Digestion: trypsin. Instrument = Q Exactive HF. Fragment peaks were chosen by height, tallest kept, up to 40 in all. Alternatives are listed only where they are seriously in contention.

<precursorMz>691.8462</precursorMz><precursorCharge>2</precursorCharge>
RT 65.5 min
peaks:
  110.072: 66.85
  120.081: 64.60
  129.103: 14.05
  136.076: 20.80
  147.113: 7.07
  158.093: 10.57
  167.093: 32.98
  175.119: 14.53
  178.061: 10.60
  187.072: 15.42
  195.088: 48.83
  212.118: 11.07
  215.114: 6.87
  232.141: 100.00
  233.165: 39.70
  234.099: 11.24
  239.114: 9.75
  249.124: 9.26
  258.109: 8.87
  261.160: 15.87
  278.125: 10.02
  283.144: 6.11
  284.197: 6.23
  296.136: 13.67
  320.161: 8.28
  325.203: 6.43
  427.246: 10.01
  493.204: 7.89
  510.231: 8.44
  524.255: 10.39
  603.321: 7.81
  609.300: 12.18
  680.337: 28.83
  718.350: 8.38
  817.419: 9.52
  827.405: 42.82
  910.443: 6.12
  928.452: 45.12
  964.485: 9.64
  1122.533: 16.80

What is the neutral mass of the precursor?
Result 1381.678 Da; calc: (m/z − 1.00728) × 2.

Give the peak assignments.
y1 +R at 175.119; y2 +G at 232.141; y4 +YD at 510.231; y5 +V at 609.300; y6 +A at 680.337; y7 +F at 827.405; y8 +T at 928.452; y10 +GH at 1122.533; b2 +FI at 261.160; y1-NH3 at 158.093; y2-NH3 at 215.114; y4-NH3 at 493.204; y8-H2O at 910.443; y9-H2O^2 at 524.255; a2 at 233.165; int(GH-CO) at 167.093; int(GH) at 195.088; int(HT) at 239.114; int(TF) at 249.124; int(GHT-H2O) at 278.125; int(GHT) at 296.136; int(TFA) at 320.161; imm(H) at 110.072; imm(F) at 120.081; imm(Y) at 136.076

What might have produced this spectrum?
FIGHTFAVYDGR - 0.99

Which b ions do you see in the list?
b2.

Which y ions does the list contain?
y1, y2, y4, y5, y6, y7, y8 and y10.

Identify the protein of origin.
Small ribosomal subunit protein uS19 (rpsS, P66493), residues 44 to 55.